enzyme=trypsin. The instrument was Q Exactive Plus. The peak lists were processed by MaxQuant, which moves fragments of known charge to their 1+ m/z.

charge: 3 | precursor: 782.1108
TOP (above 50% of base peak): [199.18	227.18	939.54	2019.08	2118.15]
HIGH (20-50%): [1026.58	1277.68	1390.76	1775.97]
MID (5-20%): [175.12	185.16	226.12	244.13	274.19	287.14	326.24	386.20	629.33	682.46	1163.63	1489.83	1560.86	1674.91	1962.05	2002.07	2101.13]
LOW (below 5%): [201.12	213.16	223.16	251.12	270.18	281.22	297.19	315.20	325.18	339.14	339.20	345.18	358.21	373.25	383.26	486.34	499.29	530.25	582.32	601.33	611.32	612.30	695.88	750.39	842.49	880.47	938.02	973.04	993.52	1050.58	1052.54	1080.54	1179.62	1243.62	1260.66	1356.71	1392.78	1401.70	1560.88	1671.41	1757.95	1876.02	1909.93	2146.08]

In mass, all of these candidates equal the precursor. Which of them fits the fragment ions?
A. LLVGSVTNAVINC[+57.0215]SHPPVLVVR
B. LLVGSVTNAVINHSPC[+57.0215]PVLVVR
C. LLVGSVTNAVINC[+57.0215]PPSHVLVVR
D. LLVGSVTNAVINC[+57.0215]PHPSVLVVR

B
A count of matched b and y ions gives 22 for A, 25 for B, 21 for C and 21 for D.

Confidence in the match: high, 99%
What each peak is: 175.12 = y1, 185.16 = internal-LV-CO, 199.18 = a2, 201.12 = internal-VT, 213.16 = internal-LV, 226.12 = internal-VGS-H2O, 227.18 = b2, 244.13 = internal-VGS, 270.18 = internal-LVG, 274.19 = y2, 287.14 = internal-TNA, 326.24 = b3, 339.14 = internal-NHS, 345.18 = internal-GSVT, 373.25 = y3, 383.26 = b4, 386.20 = internal-VTNA, 486.34 = y4, 582.32 = y10++, 682.46 = y6, 695.88 = y12++, 842.49 = y7, 880.47 = b17++, 938.02 = y17++, 939.54 = y8, 1026.58 = y9, 1050.58 = y20-H2O++, 1163.63 = y10, 1260.66 = y11-NH3, 1277.68 = y11, 1390.76 = y12, 1489.83 = y13, 1560.88 = y14, 1674.91 = y15, 1757.95 = y16-H2O, 1775.97 = y16, 1962.05 = y18, 2002.07 = y19-NH3, 2019.08 = y19, 2101.13 = y20-NH3, 2118.15 = y20